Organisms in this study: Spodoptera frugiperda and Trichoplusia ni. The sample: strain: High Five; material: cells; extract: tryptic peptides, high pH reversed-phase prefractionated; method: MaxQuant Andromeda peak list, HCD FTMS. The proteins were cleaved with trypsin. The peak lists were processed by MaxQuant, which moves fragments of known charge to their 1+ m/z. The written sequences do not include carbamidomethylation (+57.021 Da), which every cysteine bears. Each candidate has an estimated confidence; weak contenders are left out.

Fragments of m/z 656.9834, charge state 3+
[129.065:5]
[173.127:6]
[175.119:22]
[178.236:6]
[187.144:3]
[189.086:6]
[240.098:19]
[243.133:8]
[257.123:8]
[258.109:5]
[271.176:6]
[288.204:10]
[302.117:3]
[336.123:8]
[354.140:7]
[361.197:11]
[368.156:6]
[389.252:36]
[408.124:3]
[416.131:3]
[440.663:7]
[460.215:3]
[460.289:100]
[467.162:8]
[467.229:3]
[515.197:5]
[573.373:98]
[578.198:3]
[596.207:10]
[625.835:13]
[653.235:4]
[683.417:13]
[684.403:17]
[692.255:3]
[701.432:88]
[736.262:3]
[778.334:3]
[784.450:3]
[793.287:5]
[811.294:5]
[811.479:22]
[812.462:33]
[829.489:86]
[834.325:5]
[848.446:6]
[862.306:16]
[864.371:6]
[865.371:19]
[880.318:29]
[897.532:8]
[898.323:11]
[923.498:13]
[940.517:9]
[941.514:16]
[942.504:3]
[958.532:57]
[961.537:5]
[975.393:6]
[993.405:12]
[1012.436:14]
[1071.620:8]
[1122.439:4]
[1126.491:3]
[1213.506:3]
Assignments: y1 +R 175.119; y2 +L 288.204; y3 +T 389.252; y4 +A 460.289; y5 +L 573.373; y6 +Q 701.432; y7 +Q 829.489; y8 +E 958.532; y9 +L 1071.620; b2 +TS 189.086; b4 +MM[+15.9949] 467.162; b5 +E 596.207; b8 +GTG 811.294; b9 +S 898.323; y2-NH3 271.176; y6-H2O 683.417; y6-NH3 684.403; y7-H2O 811.479; y7-NH3 812.462; y8-H2O 940.517; y8-NH3 941.514; b3-H2O 302.117; b5-H2O 578.198; b7-H2O 736.262; b8-H2O 793.287; b9-CH4SO 834.325; b9-H2O 880.318; b10-H2O 993.405; b11-H2O 1122.439; internal-EQ-H2O 240.098; internal-LE 243.133; internal-QQ 257.123; internal-EQ 258.109; internal-MM[+15.9949]E 408.124
Putative IDs:
1) TSMM[+15.9949]EGTGSLEQQLATLR: 55%
2) TSM[+15.9949]MEGTGSLEQQLATLR: 40%
The doubt is over which residue is modified.
Precursor neutral mass: 1967.928 Da